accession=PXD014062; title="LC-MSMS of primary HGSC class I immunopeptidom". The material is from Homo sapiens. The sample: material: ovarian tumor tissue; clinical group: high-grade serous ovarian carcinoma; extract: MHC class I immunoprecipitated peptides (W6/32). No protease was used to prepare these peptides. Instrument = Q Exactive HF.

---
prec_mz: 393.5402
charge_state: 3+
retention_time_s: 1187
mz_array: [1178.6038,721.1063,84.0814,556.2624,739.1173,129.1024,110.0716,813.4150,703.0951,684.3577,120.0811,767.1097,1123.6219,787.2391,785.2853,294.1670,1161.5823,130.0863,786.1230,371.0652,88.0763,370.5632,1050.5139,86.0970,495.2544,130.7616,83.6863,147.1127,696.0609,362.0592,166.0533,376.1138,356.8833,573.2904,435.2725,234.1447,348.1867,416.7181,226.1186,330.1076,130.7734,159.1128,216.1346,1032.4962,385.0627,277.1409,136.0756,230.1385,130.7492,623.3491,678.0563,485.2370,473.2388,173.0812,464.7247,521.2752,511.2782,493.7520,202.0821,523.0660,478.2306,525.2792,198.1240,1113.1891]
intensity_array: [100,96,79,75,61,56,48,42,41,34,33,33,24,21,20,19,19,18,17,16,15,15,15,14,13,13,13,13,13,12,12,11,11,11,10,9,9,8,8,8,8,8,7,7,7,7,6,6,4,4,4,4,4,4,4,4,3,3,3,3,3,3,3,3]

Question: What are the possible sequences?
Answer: HRFDKFNSK
Estimated confidence: almost certain, 99%

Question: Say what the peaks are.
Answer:
* 1178.6038 = prec
* 84.0814 = imm. K-NH3
* 556.2624 = b4
* 129.1024 = y1-H2O
* 110.0716 = imm. H
* 813.4150 = b6-H2O
* 684.3577 = b5
* 120.0811 = imm. F
* 294.1670 = b2
* 130.0863 = y1-NH3
* 495.2544 = y4
* 147.1127 = y1
* 234.1447 = y2
* 348.1867 = y3
* 216.1346 = y2-H2O
* 1032.4962 = b8
* 277.1409 = b2-NH3
* 623.3491 = y5
* 473.2388 = b7++
* 464.7247 = b7-NH3++
* 521.2752 = y8++
* 478.2306 = y4-NH3

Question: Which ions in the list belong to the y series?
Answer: y1, y2, y3, y4, y5 and y8.

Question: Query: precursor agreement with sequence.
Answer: The error is -0.4 ppm, given a calculated m/z of 393.5404.

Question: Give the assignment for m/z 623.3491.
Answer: The peak at m/z 623.3491 is y5: the last 5 residues (KFNSK), charge 1+.